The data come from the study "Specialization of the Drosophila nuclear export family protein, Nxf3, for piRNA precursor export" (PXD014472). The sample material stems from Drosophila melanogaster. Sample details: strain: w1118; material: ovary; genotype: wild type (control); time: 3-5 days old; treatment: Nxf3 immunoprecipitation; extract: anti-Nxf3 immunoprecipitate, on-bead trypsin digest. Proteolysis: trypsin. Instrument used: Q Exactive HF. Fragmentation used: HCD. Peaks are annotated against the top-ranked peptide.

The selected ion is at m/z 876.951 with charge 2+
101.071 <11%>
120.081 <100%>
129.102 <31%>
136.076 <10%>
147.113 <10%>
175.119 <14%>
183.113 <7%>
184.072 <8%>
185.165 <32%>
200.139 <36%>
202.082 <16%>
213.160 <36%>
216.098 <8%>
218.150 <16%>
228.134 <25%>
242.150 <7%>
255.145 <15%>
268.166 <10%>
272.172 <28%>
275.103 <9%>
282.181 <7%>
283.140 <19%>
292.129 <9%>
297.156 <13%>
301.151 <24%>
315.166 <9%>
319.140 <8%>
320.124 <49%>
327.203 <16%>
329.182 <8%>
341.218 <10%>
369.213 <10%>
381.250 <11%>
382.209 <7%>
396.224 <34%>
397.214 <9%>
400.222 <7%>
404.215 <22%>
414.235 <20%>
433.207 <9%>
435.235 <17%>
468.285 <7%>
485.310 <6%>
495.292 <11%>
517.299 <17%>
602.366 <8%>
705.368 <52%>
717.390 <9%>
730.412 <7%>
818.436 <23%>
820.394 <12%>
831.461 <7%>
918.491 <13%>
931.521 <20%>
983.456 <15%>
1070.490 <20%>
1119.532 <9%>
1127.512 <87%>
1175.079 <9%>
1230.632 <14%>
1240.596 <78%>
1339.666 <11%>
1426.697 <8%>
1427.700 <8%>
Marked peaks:
136.076: imm. Y
175.119: y1
184.072: int. NS-H2O
185.165: a2
200.139: int. LN-CO
202.082: int. NS
213.160: b2
228.134: int. LN
255.145: y2-NH3
272.172: y2
283.140: int. NSV-H2O
297.156: int. LNS-H2O
301.151: int. NSV
315.166: int. LNS
327.203: b3
396.224: b4-H2O
414.235: b4
435.235: y3
495.292: b5-H2O
705.368: y6
820.394: y7
983.456: y8
1070.490: y9
1127.512: y10
1240.596: y11
1339.666: y12
1426.697: y13
1427.700: y13 isotope
Proposed sequence: VLNSVLGSYDGNVYPR [confident, 99%]
Calculated mass: 1751.8842 Da | Explained intensity: 56% | Neutral mass: 1751.887 Da | Residues whose order the peaks leave open: V1-L2, G11-V13